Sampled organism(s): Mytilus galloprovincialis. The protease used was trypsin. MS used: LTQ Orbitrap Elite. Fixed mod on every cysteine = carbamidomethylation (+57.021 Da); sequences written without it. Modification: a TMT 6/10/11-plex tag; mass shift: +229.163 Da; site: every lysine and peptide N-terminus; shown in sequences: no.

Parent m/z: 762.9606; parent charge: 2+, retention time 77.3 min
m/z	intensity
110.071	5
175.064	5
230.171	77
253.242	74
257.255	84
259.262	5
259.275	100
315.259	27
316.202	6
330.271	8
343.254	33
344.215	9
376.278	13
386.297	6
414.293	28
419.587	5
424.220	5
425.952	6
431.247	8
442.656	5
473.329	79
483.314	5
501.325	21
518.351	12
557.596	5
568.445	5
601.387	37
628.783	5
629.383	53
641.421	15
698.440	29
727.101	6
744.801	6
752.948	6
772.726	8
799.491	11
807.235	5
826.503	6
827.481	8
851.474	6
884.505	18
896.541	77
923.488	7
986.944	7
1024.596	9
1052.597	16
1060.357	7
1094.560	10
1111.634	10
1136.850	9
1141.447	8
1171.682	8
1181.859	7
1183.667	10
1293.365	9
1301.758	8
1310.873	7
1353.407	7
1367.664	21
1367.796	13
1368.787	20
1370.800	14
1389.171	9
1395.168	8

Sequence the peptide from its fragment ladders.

Precursor m/z 762.9606, charge 2+, neutral mass 1523.907 Da.

The y ladder begins at 19.018 (water plus a proton) and is read from the C-terminus:
y1 376.278: +357.260 = K(+229.16)
y2 473.329: +97.051 = P
y4 641.421: +168.092 = perhaps A + P (order unknown)
y5 698.440: +57.019 = G
y6 799.491: +101.051 = T
y7 896.541: +97.050 = P
y8 1024.596: +128.055 = Q
y9 1111.634: +87.038 = S
Subtracting the last y ion from MH+: 413.28 = perhaps A + L/I, after taking off the terminal +229.16 (order unknown)

b ladder, read from the N-terminal end, beginning with a proton (1.007):
b1 343.254: +342.247 = L/I with the terminal +229.16
b2 414.293: +71.039 = A
b3 501.325: +87.032 = S
b4 629.383: +128.058 = Q
b6 827.481: +198.098 = perhaps P + T (order unknown)
b7 884.505: +57.024 = G
b9 1052.597: +168.092 = perhaps A + P (order unknown)
Step from the last b ion to MH+ less water: 454.31 = perhaps K(+229.16) + P (order unknown)

What the steps support is LASQPTG(168.092 Da)PK; they leave the rest open. L = Leu or Ile.

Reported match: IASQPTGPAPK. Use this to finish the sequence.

PA weighs 168.090, for the gap of 168.092.
Its calculated mass is 1523.908 Da, and the precursor gives 1523.907.

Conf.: 99%
Annotation: y2 at 473.329, y7 at 896.541, intact tag at 230.171, b4 at 629.383, a4 at 601.387, b1 at 343.254, y5 at 698.440, b2 at 414.293, a1 at 315.259, b3 at 501.325, b7 at 884.505, b9 at 1052.597, y4 at 641.421, y1 at 376.278, y6 at 799.491, y9 at 1111.634, y8 at 1024.596, b6 at 827.481, a2 at 386.297, PTGPA internal at 424.220, b3-H2O at 483.314